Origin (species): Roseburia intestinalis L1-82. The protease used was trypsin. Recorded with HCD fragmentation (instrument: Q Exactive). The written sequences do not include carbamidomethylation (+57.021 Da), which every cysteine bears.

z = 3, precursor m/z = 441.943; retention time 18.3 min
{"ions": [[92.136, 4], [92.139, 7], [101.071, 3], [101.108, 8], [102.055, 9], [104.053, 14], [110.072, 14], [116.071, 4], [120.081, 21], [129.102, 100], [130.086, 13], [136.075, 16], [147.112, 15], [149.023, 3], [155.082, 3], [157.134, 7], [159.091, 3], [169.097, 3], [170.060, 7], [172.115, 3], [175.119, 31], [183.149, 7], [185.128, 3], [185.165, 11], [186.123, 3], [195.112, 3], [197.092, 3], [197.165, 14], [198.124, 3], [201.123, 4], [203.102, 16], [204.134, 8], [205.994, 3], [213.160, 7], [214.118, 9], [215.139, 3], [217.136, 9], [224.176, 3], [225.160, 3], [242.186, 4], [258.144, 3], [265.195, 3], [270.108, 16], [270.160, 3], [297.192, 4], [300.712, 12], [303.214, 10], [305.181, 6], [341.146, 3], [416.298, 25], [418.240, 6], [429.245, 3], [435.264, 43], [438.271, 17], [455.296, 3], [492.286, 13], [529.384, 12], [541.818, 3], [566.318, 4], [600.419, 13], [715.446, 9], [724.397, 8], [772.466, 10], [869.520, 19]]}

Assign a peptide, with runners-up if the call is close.
KIVNPGDALLKR (confident)

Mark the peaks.
101.108 (a_1) | 175.119 (y_1) | 224.176 (b_2-18) | 225.160 (b_2-17) | 242.186 (b_2) | 265.195 (y_4^2+) | 270.108 (int. PGD) | 300.712 (y_5^2+) | 303.214 (y_2) | 341.146 (int. PGDA) | 416.298 (y_3) | 435.264 (y_8^2+) | 438.271 (b_4-17) | 455.296 (b_4) | 492.286 (y_9^2+) | 529.384 (y_4) | 541.818 (y_10^2+) | 600.419 (y_5) | 715.446 (y_6) | 724.397 (b_7) | 772.466 (y_7) | 869.520 (y_8)

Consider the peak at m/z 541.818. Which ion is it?
What appears at m/z 541.818 is y_10^2+, namely the last 10 residues (VNPGDALLKR), charge 2+.

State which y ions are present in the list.
y1, y2, y3, y4, y5, y6, y7, y8, y9 and y10.